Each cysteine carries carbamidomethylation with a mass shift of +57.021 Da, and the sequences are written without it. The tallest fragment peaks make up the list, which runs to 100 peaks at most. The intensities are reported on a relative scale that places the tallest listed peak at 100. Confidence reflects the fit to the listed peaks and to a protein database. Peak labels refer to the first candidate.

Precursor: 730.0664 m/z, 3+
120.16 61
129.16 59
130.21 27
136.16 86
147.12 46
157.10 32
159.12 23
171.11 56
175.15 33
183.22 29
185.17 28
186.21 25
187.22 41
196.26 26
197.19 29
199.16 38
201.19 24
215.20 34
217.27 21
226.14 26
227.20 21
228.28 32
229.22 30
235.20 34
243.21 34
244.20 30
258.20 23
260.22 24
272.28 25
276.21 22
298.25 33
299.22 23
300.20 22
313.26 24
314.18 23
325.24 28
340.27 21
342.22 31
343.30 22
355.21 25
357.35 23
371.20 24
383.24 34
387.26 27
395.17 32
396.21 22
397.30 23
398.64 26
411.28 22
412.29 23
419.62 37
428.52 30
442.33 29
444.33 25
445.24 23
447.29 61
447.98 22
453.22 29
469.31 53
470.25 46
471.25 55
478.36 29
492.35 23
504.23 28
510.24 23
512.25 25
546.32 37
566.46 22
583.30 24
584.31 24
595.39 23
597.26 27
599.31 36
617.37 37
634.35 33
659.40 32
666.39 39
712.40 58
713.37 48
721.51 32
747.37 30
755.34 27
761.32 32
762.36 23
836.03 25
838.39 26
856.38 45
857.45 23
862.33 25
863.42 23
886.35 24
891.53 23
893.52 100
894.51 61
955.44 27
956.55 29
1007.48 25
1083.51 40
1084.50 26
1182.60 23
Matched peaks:
147.12 → y1
260.22 → y2
546.32 → y5
659.40 → y6
893.52 → y8
447.29 → y8²⁺
617.37 → y11²⁺
755.34 → b7
856.38 → b8
955.44 → b9
478.36 → b9²⁺
1083.51 → b10
1182.60 → b11
313.26 → y3-H2O
129.16 → a1
838.39 → b8-H2O or y16²⁺
136.16 → Imm-Y
857.45 → b8 13C
894.51 → y8 13C
1084.50 → b10 13C
First choice: RGDYLGATVQVIPHITNAIK with a sodium ion in place of a proton (+21.982 Da); the site is not settled
Est. probability: 90%

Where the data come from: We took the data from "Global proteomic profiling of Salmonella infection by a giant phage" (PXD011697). The sample: organism: Salmonella enterica serovar Typhimurium; material: cells; medium: M9CA medium with glucose. The proteins underwent trypsin digestion. Instrument: Orbitrap Fusion Lumos. Fragment m/z values are accurate only to about 0.5.